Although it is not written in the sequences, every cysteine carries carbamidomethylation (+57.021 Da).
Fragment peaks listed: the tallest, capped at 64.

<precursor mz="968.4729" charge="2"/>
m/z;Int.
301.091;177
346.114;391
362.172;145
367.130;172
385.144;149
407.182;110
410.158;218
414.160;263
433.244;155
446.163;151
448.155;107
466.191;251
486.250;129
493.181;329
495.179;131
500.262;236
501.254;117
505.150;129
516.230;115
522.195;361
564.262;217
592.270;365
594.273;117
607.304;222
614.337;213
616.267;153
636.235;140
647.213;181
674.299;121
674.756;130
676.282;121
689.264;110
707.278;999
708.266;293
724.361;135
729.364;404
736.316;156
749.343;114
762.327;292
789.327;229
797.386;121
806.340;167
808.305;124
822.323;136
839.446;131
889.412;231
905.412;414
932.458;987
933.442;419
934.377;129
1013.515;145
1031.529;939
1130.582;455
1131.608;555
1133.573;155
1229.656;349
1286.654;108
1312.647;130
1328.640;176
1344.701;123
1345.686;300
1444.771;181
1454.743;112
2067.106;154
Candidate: ANCFVDVVVGFDISTHR (confident)
Mods: only the fixed ones | Molecular formula: C85H130N24O26S | Calculated mass: 1934.9309 Da | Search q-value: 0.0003 | Protein match: Collagen alpha-5(VI) chain (Col6a5, A6H584) | Organism: Mus musculus | Measured neutral mass: 1934.931 Da
Annotated peaks: [(707.278, "b6"), (932.458, "y8"), (1031.529, "y9"), (1130.582, "y10"), (905.412, "b8"), (346.114, "b3"), (522.195, "internal CFVD"), (1229.656, "y11"), (493.181, "b4"), (500.262, "y4"), (789.327, "b7-NH3"), (806.340, "b7"), (1013.515, "y9-H2O"), (1344.701, "y12"), (689.264, "b6-H2O")]

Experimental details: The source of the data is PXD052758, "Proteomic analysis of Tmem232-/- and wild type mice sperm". This sample is of Mus musculus origin. Recorded for this sample: material: sperm from caudal epididymis; time: 8 weeks old; multiplexed genotypes: Tmem232 knockout and wild type. Proteins were cut into peptides with trypsin. Instrument | timsTOF Pro. Fragment m/z values are singly charged equivalents where a charge could be assigned, and as recorded otherwise.